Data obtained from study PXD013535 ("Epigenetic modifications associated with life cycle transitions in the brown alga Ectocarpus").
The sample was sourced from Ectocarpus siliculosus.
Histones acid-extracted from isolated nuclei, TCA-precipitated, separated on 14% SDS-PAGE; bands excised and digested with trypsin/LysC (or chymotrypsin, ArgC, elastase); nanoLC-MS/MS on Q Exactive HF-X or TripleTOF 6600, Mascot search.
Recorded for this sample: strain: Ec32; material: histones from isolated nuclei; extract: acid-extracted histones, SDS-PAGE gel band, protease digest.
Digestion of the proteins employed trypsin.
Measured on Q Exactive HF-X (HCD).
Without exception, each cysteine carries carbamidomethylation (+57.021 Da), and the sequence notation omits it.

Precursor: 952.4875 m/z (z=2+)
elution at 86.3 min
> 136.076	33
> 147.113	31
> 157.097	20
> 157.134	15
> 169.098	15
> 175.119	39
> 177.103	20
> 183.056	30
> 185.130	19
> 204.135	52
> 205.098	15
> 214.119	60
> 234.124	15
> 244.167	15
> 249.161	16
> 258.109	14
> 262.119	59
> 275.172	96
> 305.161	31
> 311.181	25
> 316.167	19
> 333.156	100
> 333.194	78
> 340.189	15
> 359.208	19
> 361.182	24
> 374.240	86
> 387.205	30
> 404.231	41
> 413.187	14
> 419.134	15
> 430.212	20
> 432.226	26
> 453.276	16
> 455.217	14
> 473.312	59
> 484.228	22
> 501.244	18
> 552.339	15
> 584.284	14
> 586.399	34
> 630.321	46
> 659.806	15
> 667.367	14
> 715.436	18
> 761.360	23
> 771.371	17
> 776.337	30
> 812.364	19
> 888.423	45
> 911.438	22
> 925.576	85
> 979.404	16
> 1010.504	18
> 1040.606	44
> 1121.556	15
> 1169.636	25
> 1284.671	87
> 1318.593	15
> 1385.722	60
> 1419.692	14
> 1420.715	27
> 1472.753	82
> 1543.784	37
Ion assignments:
| m/z | ion |
|---|---|
| 147.11 | y1 +K |
| 204.14 | y2 +G |
| 275.17 | y3 +A |
| 374.24 | y4 +V |
| 473.31 | y5 +V |
| 586.40 | y6 +I |
| 715.44 | y7 +E |
| 925.58 | y9 +PL |
| 1040.61 | y10 +D |
| 1169.64 | y11 +E |
| 1284.67 | y12 +N[+0.9840] |
| 1385.72 | y13 +T |
| 1472.75 | y14 +S |
| 1543.78 | y15 +A |
| 157.10 | b2 +VG |
| 214.12 | b3 +G |
| 432.23 | b5 +FA |
| 979.40 | b10 |
| 1318.59 | b13 +PLE |
| 501.24 | b6-H2O |
| 404.23 | a5 |
| 177.10 | GF-CO internal |
| 205.10 | GF internal |
| 262.12 | GGF internal |
| 333.16 | GGFA internal |
| 340.19 | PLE internal |
| 453.28 | PLEI internal |
| 455.22 | EDPL internal |
| 552.34 | PLEIV internal |
Ranking:
1. VGGFASTN[+0.9840]EDPLEIVVAGK (99%)
Mods: deamidation on N8
Molecular formula: C84H134N20O30
Calculated monoisotopic mass: 1902.9575 Da
Mass error: +1.6 ppm
Explained intensity: 60%
Bonds covered: 16 of 18
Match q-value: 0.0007
Organism: Ectocarpus siliculosus
Measured neutral mass: 1902.960 Da
Order not fixed by the main ion series: V1-G2, P11-L12